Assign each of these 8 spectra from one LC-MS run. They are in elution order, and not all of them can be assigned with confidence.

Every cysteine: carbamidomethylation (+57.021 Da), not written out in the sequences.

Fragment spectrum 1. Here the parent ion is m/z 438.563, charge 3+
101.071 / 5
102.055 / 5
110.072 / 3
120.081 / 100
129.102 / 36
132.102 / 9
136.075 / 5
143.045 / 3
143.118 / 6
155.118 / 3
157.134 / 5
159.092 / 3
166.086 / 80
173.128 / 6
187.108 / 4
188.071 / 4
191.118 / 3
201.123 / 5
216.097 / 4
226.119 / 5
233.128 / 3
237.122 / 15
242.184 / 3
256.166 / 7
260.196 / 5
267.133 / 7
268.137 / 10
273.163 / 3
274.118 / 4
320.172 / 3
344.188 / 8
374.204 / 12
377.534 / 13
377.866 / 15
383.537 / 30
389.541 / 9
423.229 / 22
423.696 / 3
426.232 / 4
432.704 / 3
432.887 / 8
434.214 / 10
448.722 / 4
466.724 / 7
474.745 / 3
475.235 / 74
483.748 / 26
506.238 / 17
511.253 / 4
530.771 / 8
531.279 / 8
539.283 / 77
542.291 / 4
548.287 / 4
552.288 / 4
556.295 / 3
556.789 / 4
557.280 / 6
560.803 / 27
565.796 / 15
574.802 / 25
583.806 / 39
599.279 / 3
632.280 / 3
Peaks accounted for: 120.081 immonium F; 166.086 y1; 539.283 b8 2+; 475.235 b7 2+; 574.802 b9 2+; 237.122 y2; 565.796 b9-H2O 2+; 434.214 b3; 344.188 b5 2+; 530.771 b8-NH3 2+; 432.887 parent-NH3 3+; 466.724 b7-NH3 2+; 136.075 immonium Y; 320.172 b2
Match: RYNPRFDKAF
Confidence: 95%
PTMs: none
Explained intensity: 51%
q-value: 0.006
Taxon: Homo sapiens

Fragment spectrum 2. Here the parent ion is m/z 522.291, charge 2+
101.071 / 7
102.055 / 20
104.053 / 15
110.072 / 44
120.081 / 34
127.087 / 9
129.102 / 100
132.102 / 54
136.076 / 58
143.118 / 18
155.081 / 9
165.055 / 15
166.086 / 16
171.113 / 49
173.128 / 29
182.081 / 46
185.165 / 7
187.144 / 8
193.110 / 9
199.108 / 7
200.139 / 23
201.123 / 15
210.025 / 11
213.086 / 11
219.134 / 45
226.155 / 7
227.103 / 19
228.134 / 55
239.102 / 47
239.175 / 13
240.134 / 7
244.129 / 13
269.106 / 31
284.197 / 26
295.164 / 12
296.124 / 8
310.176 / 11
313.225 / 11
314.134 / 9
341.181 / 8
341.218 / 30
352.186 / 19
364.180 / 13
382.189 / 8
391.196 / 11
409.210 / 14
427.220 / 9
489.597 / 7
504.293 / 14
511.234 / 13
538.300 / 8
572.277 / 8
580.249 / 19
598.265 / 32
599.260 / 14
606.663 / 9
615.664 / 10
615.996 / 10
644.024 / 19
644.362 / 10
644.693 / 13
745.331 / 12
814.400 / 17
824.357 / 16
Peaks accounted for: -
Match: none found

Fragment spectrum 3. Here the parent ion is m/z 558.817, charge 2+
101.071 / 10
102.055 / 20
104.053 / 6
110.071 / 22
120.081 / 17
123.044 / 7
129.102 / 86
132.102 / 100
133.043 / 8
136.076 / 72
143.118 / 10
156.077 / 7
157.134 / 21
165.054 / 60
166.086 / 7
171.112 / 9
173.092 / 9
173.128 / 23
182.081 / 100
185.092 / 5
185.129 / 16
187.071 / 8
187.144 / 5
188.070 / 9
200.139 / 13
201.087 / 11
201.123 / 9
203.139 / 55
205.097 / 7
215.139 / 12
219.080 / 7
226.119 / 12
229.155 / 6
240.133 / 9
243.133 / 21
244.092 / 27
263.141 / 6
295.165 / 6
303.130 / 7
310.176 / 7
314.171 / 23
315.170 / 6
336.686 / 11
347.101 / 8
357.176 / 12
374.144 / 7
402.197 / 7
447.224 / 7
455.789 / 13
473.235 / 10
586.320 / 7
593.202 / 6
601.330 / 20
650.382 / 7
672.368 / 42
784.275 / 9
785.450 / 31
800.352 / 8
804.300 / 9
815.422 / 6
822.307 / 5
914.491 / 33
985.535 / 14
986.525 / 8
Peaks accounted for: 132.102 y1; 203.139 y2; 672.368 b7; 914.491 b9; 785.450 b8; 314.171 y3-H2O; 102.055 immonium E; 601.330 b6; 185.129 y2-H2O; 985.535 b10; 200.139 b2; 357.176 b4-NH3; 336.686 b7 2+; 101.071 immonium Q; 402.197 SSQV internal; 303.130 SSQ internal
Match: AKSSQVAIEAL
Confidence: 95%
PTMs: none
Explained intensity: 36%
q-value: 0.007
Taxon: Homo sapiens

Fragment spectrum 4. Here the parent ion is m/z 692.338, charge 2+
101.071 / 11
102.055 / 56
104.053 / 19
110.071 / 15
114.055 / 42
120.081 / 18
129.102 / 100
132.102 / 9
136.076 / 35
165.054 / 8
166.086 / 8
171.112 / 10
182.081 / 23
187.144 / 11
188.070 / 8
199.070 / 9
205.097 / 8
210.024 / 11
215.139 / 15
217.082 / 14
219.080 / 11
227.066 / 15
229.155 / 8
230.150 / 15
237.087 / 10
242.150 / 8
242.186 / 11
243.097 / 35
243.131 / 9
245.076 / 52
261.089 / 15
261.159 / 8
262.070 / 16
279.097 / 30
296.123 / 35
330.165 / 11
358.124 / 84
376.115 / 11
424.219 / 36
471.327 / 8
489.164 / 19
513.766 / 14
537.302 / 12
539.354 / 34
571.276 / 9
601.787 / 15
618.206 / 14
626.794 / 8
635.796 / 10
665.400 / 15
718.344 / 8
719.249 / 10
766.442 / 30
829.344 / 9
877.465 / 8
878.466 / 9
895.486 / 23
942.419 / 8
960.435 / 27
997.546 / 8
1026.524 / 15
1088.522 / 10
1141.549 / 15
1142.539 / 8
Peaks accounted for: -
Match: unidentified

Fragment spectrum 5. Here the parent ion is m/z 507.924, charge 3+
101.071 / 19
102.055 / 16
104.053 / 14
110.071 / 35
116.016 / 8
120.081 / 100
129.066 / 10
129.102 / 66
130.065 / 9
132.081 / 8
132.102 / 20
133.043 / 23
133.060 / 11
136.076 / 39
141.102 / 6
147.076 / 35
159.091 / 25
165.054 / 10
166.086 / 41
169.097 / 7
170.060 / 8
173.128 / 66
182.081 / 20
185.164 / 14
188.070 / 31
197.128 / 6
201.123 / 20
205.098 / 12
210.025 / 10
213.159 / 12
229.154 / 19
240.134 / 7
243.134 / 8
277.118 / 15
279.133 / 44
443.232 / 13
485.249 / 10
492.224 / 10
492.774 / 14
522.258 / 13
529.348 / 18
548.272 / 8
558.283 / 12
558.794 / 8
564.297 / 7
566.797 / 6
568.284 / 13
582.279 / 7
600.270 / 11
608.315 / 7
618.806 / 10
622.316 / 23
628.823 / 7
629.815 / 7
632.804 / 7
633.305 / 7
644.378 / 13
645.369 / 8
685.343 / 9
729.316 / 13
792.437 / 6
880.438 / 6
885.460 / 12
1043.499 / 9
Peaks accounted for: 173.128 a2; 279.133 y2; 136.076 immonium Y; 110.071 immonium H; 622.316 b10 2+; 182.081 y1; 201.123 b2; 101.071 immonium Q; 104.053 immonium M; 443.232 b7 2+; 885.460 b7; 558.283 b9 2+
Match: SIYIDRHVMQPY
Confidence: 90%
PTMs: none
Explained intensity: 29%
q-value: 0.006
Taxon: Homo sapiens

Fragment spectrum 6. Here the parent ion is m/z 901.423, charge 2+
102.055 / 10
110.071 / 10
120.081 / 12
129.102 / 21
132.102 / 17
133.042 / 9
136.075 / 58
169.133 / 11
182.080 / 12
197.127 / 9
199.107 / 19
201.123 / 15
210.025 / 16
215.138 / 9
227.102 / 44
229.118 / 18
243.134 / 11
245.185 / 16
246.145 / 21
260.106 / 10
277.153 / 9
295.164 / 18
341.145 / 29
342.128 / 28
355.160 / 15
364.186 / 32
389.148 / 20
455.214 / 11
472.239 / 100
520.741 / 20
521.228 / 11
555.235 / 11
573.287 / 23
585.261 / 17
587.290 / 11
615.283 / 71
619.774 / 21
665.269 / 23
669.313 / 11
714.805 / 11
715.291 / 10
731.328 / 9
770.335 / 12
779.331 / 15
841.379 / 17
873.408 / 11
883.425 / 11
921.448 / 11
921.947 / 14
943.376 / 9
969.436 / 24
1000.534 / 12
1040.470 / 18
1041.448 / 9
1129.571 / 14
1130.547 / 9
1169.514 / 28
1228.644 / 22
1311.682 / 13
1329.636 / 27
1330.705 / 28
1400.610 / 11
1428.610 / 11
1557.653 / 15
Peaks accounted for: 615.283 b7; 1169.514 b12; 969.436 b10; 389.148 ECV internal; 520.741 b11 2+; 1040.470 b11; 841.379 b9; 132.102 y1; 585.261 b12 2+; 245.185 y2; 779.331 b15 2+; 355.160 PEQ internal; 1557.653 b15; 714.805 b14 2+; 587.290 a7; 555.235 PEQAE internal; 1400.610 a14; 1428.610 b14; 102.055 immonium E; 133.042 immonium C(cam)
Match: REGGSGAPEQAECVELL
Confidence: 99%
PTMs: only the fixed ones
Explained intensity: 31%
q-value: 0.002
Taxon: Homo sapiens

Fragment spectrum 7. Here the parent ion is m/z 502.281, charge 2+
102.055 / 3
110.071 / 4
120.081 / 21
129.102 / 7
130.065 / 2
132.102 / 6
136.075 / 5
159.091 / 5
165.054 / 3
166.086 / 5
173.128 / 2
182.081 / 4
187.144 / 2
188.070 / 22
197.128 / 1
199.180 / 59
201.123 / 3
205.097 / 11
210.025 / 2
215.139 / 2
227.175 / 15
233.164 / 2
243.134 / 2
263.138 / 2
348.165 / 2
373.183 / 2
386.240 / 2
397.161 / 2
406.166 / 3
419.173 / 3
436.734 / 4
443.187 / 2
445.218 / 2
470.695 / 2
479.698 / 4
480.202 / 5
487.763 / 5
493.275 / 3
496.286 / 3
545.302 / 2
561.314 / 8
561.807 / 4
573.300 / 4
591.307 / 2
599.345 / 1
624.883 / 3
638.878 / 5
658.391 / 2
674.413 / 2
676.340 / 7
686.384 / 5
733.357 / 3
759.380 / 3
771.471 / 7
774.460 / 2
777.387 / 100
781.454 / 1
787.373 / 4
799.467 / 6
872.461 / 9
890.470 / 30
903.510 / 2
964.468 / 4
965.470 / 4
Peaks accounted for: 777.387 y6; 199.180 a2; 890.470 y7; 227.175 b2; 205.097 y1; 872.461 y7-H2O; 561.314 y4; 771.471 a7; 676.340 y5; 799.467 b7; 159.091 immonium W; 686.384 b6; 436.734 y7-H2O 2+; 201.123 SL internal; 759.380 y6-H2O; 493.275 parent-H2O 2+; 373.183 TDR internal; 215.139 LT internal; 187.144 LT-CO internal; 658.391 a6; 173.128 SL-CO internal; 599.345 b5; 197.128 LT-H2O internal; 781.454 b7-H2O
Match: ILTDRSLW
Confidence: 90%
PTMs: none
Explained intensity: 64%

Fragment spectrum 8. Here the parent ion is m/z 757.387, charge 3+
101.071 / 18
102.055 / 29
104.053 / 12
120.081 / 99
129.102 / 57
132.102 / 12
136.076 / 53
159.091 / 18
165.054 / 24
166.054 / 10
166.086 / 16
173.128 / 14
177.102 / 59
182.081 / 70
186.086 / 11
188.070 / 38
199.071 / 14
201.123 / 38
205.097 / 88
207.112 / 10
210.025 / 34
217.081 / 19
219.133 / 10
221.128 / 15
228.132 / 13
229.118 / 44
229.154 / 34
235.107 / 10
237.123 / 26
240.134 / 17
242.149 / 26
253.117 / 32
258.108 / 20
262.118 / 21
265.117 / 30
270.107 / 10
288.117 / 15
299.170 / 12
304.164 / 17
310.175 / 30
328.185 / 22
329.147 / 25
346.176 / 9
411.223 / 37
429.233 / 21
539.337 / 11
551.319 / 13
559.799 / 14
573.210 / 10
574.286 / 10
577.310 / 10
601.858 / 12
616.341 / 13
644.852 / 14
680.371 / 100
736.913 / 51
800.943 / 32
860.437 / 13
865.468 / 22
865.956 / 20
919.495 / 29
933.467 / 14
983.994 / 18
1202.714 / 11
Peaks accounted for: -
Match: unassigned

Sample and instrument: The sample under study is from Homo sapiens. Sample details: material: prefrontal cortex, sarkosyl-insoluble filament extract; clinical group: FTLD-TDP type C; extract: sarkosyl-insoluble, chymotrypsin digest; fraction: 1. Peptides were produced with chymotrypsin as the protease. Instrument = Q Exactive Plus; fragmentation = HCD.